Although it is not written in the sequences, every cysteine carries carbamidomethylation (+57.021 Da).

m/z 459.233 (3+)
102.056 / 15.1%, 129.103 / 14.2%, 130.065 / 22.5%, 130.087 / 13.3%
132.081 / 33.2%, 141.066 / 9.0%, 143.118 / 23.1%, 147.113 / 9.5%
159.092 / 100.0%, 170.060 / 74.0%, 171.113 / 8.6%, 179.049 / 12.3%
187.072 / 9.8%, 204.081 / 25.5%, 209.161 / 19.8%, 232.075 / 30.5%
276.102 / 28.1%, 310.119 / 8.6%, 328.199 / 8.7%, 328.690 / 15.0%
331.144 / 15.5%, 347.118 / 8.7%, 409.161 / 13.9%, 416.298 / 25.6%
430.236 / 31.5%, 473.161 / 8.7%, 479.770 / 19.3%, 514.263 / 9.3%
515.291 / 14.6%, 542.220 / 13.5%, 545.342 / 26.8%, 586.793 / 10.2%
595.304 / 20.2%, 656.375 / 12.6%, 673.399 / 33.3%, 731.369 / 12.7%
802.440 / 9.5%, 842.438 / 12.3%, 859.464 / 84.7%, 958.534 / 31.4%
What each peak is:
  147.113 y1 +K
  416.298 y3 +LR
  545.342 y4 +E
  673.399 y5 +Q
  802.440 y6 +E
  859.464 y7 +G
  430.236 y7++
  958.534 y8 +V
  479.770 y8++
  515.291 y9++ +A
  595.304 y10++ +C
  347.118 b2 +WC
  129.103 y1-H2O
  130.087 y1-NH3
  656.375 y5-NH3
  328.199 y5-H2O++
  328.690 y5-NH3++
  842.438 y7-NH3
  586.793 y10-NH3++
  143.118 AV-CO internal
  171.113 AV internal
  187.072 GE internal
  204.081 CA-CO internal
  232.075 CA internal
  331.144 CAV internal
  102.056 imm E
  159.092 imm W
ID: WCAVGEQELRK
Conf.: very strong
Other contenders: none found
Mods: only the fixed ones; Theoretical neutral mass: 1374.6714 Da; Explained intensity: 70%; Backbone bonds with an ion: 9 of 10; Protein match: Lactotransferrin (LTF, P02788); Location: 366-376

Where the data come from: The biological material was derived from Homo sapiens. Experimental condition: material: stimulated saliva; extract: LysC and trypsin digest; method: nano-LC C18 reversed phase, Q Exactive HF, top12 DDA HCD. Peptides were fragmented with HCD.